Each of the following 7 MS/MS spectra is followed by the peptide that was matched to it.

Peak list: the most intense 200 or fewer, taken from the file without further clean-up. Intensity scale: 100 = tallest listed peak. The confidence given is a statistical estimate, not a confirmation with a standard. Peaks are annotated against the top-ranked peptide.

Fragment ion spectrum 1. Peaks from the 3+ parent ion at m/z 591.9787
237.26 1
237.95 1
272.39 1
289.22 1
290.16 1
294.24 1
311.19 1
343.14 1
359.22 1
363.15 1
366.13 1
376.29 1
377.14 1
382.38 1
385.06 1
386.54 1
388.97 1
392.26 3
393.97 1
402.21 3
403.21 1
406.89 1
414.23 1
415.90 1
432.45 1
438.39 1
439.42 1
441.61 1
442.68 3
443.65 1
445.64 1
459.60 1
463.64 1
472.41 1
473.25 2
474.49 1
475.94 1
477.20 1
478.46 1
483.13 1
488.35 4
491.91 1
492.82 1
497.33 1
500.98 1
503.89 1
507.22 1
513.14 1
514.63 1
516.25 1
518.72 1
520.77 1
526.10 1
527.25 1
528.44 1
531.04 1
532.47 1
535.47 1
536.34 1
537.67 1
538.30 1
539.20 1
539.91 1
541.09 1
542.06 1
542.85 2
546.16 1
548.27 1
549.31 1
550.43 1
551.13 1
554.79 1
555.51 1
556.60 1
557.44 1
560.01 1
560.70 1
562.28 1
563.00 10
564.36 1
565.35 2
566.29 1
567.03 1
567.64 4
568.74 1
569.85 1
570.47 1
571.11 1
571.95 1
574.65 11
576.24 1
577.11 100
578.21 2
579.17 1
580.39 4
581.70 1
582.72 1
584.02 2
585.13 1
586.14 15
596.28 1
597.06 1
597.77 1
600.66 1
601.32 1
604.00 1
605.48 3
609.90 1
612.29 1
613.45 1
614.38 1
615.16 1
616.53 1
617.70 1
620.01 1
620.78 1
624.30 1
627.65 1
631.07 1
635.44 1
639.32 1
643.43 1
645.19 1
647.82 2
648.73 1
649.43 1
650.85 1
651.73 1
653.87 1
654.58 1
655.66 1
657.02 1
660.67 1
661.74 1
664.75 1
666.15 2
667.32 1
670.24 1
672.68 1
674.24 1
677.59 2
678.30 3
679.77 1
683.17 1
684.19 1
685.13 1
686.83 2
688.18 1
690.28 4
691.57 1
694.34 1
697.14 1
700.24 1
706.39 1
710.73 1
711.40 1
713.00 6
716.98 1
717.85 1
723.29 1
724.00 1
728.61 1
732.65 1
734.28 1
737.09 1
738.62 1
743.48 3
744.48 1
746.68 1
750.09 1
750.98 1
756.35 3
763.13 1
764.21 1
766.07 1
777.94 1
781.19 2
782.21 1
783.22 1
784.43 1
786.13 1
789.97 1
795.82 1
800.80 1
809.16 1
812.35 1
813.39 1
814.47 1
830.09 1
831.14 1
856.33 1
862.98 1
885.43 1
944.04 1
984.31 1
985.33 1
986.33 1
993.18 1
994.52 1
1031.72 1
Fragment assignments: y3 = 402.21, y3 M+1 = 403.21, b7-H2O^2 = 488.35, y4 = 565.35, y4 M+1 = 566.29, precursor-H2O^3 = 586.14, b9^2 = 605.48, y6 = 781.19, y6 M+1 = 782.21
Assignment: (+229.16)-LAISESYDTYINR
Conf.: 0.90
Next best: nothing close

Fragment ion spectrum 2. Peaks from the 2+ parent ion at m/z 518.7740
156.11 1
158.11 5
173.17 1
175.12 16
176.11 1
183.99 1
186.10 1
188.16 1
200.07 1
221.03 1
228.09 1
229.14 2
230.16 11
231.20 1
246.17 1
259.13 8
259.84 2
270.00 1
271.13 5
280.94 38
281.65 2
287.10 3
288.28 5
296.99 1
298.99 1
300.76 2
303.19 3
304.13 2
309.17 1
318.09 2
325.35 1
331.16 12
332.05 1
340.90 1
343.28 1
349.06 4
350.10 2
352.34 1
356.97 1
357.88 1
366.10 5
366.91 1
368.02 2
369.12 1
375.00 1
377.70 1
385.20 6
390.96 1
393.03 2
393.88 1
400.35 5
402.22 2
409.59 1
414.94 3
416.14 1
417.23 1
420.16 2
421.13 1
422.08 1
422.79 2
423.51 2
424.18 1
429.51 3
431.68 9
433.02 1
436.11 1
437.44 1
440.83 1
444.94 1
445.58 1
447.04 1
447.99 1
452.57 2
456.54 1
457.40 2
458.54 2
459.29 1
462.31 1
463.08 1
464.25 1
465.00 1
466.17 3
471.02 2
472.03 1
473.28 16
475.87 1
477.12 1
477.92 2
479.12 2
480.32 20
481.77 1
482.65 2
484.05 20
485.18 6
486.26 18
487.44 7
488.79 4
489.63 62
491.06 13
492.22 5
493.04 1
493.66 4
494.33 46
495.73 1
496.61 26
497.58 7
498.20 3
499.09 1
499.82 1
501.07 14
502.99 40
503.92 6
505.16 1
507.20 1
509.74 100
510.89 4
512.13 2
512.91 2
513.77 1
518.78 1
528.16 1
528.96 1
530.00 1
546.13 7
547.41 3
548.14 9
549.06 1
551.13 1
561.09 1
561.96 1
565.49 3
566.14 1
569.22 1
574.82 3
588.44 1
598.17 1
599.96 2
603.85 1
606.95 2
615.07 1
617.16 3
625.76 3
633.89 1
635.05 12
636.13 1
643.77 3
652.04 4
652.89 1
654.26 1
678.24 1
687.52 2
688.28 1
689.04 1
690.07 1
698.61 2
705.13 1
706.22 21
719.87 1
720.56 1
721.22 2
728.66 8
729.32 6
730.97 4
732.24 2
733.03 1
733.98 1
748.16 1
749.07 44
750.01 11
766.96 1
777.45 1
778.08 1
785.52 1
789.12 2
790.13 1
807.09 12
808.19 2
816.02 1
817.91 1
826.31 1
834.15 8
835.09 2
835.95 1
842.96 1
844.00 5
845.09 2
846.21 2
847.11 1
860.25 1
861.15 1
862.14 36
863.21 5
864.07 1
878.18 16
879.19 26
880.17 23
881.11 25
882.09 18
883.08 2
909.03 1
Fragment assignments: y1 = 175.12, y2-NH3 = 271.13, a1 = 303.19, b1 = 331.16, y3 = 402.22, b2-H2O = 473.28, b2 = 491.06, b2 M+1 = 492.22, precursor-H2O^2 = 509.74, y5 = 546.13, b3 = 548.14, b3 M+1 = 549.06, b4-H2O = 617.16, b4 = 635.05, b4 M+1 = 636.13, y6 = 706.22, b5 = 749.07, b5 M+1 = 750.01, b6 = 862.14, b6 M+1 = 863.21
Assignment: (+229.16)-TC(+57.02)GSNLR
Conf.: 0.99
Next best: nothing close

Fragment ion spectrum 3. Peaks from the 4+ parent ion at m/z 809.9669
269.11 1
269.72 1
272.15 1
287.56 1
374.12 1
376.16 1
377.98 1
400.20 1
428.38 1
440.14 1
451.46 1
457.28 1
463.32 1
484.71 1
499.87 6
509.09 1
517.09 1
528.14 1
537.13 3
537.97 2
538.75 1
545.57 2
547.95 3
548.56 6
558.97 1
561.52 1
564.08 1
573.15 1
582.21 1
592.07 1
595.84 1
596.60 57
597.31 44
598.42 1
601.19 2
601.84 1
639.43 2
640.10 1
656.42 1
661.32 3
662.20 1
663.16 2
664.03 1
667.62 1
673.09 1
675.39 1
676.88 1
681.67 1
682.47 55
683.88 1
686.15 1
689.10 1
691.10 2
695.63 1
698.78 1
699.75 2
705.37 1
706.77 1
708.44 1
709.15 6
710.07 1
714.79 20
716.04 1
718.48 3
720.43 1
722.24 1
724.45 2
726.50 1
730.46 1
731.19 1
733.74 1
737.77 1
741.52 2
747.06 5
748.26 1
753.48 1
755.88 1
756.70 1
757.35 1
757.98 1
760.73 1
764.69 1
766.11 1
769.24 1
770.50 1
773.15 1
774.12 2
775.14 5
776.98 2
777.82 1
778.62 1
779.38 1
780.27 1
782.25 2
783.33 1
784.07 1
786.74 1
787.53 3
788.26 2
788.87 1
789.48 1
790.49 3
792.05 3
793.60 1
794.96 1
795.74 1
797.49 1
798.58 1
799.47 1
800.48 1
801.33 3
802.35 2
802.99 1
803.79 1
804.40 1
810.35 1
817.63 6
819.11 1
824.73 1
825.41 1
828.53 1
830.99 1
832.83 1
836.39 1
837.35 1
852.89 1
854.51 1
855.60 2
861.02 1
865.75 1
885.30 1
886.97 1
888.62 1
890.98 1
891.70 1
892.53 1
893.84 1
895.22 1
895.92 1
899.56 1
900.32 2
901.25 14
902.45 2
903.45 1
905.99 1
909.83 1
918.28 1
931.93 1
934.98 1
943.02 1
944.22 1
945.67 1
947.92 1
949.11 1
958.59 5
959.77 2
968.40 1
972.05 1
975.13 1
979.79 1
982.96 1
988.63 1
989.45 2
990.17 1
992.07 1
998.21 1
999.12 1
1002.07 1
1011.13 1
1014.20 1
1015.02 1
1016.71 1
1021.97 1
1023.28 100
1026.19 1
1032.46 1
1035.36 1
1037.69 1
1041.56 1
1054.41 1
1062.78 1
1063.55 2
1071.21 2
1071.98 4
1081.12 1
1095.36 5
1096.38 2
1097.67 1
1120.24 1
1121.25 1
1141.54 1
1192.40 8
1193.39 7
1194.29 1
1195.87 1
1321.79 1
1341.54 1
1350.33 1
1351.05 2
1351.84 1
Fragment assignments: y5 = 537.13, y12^2 = 596.60, y13^2 = 661.32, b13^3 = 682.47, b14^3 = 714.79, y9 = 901.25, b12^2 = 958.59, b13^2 = 1023.28, y11 = 1095.36, y11 M+1 = 1096.38, y12 = 1192.40, y12 M+1 = 1193.39
Assignment: (+229.16)-K(+229.16)K(+229.16)PPPPDADPANEPPPPGPLPPAPR
Conf.: 0.90
Next best: nothing close

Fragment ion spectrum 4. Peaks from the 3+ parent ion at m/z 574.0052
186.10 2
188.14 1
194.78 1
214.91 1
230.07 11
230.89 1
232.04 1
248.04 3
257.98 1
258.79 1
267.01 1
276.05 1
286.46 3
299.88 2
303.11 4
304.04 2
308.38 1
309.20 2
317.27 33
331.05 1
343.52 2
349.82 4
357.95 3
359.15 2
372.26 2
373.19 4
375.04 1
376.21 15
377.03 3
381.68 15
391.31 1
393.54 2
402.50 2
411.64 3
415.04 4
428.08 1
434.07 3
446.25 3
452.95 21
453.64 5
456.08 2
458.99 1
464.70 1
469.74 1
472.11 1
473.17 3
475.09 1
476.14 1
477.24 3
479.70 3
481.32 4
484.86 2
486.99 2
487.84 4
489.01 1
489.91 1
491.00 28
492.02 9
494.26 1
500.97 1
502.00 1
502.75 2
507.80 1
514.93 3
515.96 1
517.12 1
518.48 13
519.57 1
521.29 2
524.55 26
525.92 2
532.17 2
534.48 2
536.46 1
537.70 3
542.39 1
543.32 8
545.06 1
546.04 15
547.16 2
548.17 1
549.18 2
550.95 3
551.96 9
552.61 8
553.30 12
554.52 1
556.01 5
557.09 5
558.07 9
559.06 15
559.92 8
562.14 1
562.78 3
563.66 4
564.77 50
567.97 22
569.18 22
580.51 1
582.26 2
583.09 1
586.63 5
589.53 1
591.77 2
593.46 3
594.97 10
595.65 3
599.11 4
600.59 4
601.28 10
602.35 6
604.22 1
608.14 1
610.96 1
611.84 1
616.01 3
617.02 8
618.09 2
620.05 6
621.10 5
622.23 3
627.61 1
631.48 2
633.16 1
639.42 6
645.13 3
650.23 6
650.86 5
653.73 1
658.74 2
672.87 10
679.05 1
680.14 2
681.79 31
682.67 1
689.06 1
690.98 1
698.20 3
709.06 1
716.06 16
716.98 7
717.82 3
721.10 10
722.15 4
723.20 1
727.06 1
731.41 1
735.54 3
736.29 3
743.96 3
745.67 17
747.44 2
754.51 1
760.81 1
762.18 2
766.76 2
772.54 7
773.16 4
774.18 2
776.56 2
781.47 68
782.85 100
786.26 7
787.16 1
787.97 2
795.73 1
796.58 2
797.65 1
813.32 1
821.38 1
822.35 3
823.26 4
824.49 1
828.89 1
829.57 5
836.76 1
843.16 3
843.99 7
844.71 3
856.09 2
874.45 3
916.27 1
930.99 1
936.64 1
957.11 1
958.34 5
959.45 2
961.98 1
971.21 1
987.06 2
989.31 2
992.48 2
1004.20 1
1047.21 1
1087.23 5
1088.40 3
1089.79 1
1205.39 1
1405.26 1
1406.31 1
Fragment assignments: y3^2 = 317.27, y1 = 376.21, y1 M+1 = 377.03, y4^2 = 381.68, y7^2 = 552.61, precursor-H2O^3 = 567.97, b10^2 = 594.97, b11^2 or y10-H2O^2 = 672.87, y10^2 = 681.79, b7 = 829.57
Assignment: (+229.16)-GASATVLEETRK(+229.16)
Conf.: 0.99
Next best: nothing close

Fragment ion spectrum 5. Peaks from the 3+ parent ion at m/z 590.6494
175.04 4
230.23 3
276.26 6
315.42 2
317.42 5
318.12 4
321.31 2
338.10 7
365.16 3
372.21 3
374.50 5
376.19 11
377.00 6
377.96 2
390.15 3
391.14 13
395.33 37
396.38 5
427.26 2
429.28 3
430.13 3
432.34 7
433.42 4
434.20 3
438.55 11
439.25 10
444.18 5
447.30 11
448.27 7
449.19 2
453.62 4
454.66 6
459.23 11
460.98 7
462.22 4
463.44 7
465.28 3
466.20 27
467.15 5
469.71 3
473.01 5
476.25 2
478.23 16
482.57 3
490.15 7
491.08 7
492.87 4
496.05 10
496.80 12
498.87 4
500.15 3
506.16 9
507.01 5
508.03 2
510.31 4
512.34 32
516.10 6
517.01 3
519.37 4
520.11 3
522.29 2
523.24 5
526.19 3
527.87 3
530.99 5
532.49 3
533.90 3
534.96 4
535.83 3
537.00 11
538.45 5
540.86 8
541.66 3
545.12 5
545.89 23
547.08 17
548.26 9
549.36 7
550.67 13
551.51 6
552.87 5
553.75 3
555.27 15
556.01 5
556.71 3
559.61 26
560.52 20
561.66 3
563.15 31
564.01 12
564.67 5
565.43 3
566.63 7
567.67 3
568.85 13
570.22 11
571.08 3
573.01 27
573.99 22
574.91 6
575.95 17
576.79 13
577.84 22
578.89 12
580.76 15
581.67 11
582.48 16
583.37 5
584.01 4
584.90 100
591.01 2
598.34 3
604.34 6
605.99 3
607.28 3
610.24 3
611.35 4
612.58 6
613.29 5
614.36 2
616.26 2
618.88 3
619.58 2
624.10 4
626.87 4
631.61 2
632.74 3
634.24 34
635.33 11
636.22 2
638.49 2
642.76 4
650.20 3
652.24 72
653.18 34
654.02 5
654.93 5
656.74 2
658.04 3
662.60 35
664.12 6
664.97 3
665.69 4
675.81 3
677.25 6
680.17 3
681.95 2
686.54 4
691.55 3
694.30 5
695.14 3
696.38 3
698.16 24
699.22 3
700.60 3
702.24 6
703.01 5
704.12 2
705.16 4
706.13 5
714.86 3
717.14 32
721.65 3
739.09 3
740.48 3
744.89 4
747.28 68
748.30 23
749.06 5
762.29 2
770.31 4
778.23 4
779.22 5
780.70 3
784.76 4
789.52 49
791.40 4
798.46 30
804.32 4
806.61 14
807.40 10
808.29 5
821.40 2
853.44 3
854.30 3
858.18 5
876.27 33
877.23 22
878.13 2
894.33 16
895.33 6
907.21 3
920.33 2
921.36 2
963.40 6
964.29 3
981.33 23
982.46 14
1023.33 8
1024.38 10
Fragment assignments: y1 = 175.04, y2 = 338.10, y5^2 = 395.33, y6^2 or b5-H2O^2 = 438.55, y3 = 466.20, y3 M+1 = 467.15, a2 = 478.23, b2 = 506.16, y7^2 = 512.34, b7^2 or y8-H2O^2 = 559.61, y8^2 = 568.85, precursor-H2O^3 = 584.90, b3 = 634.24, b3 M+1 = 635.33, y4 = 652.24, y4 M+1 = 653.18, b9^2 = 717.14, b4 = 747.28, b4 M+1 = 748.30, b10-H2O^2 or y5 = 789.52, b10^2 = 798.46, y6 = 876.27, y6 M+1 = 877.23, b5 = 894.33, b5 M+1 = 895.33, b6 = 981.33, b6 M+1 = 982.46, y7 = 1023.33
Assignment: (+229.16)-LYQLFSHWQYR
Conf.: 0.99
Next best: nothing close

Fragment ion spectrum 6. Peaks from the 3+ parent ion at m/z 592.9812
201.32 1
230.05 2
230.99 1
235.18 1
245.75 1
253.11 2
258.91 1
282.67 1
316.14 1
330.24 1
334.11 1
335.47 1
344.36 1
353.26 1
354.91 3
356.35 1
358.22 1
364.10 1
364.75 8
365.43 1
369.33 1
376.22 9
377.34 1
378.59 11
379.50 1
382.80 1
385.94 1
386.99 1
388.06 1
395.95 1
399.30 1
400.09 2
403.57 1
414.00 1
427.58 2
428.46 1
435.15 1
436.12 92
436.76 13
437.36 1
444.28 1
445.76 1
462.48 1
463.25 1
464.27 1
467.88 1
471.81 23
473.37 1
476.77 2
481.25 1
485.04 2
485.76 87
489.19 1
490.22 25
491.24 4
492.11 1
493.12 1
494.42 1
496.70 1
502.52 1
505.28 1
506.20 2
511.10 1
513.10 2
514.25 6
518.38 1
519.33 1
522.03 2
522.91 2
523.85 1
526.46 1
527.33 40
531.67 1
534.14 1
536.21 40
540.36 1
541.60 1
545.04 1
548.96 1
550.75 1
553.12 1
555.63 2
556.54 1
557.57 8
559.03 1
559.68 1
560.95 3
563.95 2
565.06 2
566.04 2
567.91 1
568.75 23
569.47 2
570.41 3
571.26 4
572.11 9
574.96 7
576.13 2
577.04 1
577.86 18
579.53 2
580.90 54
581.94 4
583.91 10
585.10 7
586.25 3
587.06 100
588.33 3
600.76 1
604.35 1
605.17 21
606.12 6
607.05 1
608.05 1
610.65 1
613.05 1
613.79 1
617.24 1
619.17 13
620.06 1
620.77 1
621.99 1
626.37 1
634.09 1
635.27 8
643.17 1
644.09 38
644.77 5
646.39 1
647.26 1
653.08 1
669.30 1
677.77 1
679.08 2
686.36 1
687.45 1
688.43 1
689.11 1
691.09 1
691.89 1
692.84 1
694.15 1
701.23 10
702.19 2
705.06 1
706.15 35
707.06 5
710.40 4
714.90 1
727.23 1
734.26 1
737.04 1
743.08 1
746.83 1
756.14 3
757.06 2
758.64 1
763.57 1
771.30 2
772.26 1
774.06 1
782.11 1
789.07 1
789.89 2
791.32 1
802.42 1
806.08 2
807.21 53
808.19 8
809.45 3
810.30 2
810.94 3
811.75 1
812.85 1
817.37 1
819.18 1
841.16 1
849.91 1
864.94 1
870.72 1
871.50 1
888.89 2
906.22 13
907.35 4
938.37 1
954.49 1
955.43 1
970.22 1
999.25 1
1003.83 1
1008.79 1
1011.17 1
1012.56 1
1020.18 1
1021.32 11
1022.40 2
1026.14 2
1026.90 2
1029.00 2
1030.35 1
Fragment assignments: y1 = 376.22, y1 M+1 = 377.34, b5^2 = 378.59, b6^2 = 436.12, b7^2 = 485.76, y2 = 490.22, y2 M+1 = 491.24, b8-H2O^2 = 527.33, b8^2 = 536.21, b9-H2O^2 = 577.86, y8^2 = 579.53, y3 = 605.17, y3 M+1 = 606.12, b4 = 619.17, b4 M+1 = 620.06, b10^2 = 644.09, b11^2 or y10-H2O^2 = 701.23, y4 = 706.15, y4 M+1 = 707.06, y10^2 = 710.40, b5 = 756.14, b5 M+1 = 757.06, y5 = 807.21, y5 M+1 = 808.19, y6 = 906.22, y6 M+1 = 907.35, y7 = 1021.32, y7 M+1 = 1022.40
Assignment: (+229.16)-GANFHDVTTDNK(+229.16)
Conf.: 0.99
Next best: nothing close

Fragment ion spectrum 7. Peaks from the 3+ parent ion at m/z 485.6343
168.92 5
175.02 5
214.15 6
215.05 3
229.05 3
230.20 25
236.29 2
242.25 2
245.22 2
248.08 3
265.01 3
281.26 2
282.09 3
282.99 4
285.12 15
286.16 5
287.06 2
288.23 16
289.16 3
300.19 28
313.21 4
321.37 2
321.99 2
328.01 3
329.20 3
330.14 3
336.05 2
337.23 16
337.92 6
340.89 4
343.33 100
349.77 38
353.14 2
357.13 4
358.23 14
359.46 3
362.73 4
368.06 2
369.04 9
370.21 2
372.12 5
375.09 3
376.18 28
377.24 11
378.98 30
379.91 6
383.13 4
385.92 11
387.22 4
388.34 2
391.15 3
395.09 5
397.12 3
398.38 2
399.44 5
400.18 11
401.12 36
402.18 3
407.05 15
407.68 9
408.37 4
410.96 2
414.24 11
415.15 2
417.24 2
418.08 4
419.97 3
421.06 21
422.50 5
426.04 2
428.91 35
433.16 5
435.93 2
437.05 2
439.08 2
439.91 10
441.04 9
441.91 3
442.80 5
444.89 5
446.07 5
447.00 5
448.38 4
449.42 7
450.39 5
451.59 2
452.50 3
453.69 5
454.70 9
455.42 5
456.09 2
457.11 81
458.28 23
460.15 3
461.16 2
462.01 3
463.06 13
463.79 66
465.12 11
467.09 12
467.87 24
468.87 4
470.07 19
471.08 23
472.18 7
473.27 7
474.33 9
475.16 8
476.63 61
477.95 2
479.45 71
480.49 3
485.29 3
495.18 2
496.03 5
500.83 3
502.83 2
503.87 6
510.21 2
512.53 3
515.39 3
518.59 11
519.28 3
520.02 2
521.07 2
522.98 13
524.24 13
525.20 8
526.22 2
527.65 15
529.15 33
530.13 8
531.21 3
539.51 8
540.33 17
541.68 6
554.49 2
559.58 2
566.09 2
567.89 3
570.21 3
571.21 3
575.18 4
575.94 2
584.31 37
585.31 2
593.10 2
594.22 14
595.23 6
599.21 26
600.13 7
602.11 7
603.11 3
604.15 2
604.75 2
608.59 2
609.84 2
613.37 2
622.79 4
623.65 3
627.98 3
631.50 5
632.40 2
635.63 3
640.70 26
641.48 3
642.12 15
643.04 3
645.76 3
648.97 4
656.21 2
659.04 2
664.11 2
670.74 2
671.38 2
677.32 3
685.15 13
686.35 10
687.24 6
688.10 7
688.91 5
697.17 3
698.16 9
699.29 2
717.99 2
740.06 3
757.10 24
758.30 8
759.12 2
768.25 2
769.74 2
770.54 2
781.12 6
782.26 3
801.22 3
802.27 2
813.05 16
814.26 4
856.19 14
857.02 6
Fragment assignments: b4^2 = 349.77, y6^2 = 378.98, y3 = 401.12, y3 M+1 = 402.18, b5^2 = 407.05, y7^2 = 428.91, b6-H2O^2 = 454.70, b6^2 = 463.79, b2 = 471.08, b2 M+1 = 472.18, precursor-H2O^3 = 479.45, b7^2 = 527.65, y4 = 529.15, y4 M+1 = 530.13, b8^2 = 584.31, b3 = 599.21, b3 M+1 = 600.13, b9^2 = 640.70, b4 = 698.16, b4 M+1 = 699.29
Assignment: (+229.16)-QLQVDLQILR
Conf.: 0.99
Next best: nothing close

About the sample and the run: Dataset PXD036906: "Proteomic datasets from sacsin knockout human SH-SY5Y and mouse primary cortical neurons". The sample material stems from Mus musculus. Protease for the digest: trypsin. Which fragmentation method? CID. MS2 resolution: low (0.5 m/z tolerance).